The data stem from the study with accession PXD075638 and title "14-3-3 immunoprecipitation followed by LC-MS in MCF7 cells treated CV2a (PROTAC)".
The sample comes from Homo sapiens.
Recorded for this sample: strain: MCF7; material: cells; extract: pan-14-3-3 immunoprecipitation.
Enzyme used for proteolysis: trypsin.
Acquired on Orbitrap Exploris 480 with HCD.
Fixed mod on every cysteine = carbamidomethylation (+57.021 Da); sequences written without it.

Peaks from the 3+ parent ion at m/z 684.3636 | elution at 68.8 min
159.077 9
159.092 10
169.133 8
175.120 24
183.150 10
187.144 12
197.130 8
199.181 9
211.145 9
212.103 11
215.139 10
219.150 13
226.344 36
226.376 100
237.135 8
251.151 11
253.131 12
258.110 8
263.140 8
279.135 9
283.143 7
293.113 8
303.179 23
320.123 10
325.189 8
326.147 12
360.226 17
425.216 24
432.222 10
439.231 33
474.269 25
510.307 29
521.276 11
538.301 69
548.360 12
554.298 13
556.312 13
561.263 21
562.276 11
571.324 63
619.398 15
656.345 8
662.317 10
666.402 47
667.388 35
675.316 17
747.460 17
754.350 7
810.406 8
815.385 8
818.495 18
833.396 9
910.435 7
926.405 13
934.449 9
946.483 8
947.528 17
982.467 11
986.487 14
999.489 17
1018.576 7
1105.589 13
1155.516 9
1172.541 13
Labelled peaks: 175.120 y1+ +R; 548.360 y4+ +FLL; 619.398 y5+ +A; 747.460 y6+ +Q; 818.495 y7+ +A; 947.528 y8+ +E; 474.269 y8++; 1018.576 y9+ +A; 1105.589 y10+ +S; 237.135 b2+ +VH; 562.276 b5+ +PPM; 833.396 b8+ +PSS; 946.483 b9+ +L; 815.385 b8-H2O+
Match: VHPPMPSSLSAEAQAFLLR
How sure: confident
Also possible: none found
Calculated mass: 2050.0670 Da
Mass error: +1.0 ppm
Matched intensity: 18%
Bonds covered: 11 of 18
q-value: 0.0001
From protein: Mitogen-activated protein kinase kinase kinase 6 (MAP3K6, O95382)
Residues: 867-885
Order not shown by the fragments: V1-H2, P3-M5, P6-S8, F16-L18